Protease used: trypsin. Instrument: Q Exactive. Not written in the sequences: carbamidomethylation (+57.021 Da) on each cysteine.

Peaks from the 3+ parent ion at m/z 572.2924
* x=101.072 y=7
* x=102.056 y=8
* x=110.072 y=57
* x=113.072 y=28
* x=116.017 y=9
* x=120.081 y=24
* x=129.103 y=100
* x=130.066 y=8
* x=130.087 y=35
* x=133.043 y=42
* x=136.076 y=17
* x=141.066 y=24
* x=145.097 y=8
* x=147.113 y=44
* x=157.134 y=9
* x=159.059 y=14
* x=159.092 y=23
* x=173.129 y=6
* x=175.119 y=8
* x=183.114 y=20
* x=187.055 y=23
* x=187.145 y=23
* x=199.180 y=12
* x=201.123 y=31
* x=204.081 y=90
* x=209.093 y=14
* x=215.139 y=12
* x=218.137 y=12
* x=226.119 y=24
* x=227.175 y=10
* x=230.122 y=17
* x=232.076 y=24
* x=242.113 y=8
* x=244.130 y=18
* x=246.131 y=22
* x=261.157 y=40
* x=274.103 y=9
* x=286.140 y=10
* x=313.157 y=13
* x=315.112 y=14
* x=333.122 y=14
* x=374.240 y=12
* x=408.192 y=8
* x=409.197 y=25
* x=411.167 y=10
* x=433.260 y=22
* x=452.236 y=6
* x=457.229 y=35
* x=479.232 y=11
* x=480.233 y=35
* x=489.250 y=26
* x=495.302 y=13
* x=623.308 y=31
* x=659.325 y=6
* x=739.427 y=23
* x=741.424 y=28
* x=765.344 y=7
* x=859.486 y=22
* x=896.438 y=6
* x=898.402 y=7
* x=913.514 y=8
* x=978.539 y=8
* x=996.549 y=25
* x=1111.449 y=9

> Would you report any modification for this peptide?
None.

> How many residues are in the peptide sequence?
It has 15 residues.

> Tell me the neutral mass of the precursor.
The m/z less the proton mass (1.00728), all multiplied by 3, is 1713.855 Da.

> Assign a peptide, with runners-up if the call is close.
CATLSWHSADVLLNK
Posterior probability: 0.99

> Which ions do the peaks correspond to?
147.113 -> y1+, 261.157 -> y2+, 374.240 -> y3+, 859.486 -> y8+, 996.549 -> y9+, 232.076 -> b2+, 333.122 -> b3+, 129.103 -> y1-H2O+, 130.087 -> y1-NH3+, 244.130 -> y2-NH3+, 978.539 -> y9-H2O+, 315.112 -> b3-H2O+, 133.043 -> a1+, 204.081 -> a2+, 274.103 -> internal SAD, 286.140 -> internal ADV, 110.072 -> imm H, 159.092 -> imm W

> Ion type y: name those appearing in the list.
y1, y2, y3, y8 and y9.

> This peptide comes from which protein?
SUF system FeS assembly protein, NifU family (FUT82_16930, A0A0B7GW79, Treponema phagedenis), residues 127 to 141.

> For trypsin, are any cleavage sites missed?
None present.

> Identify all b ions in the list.
b2 and b3.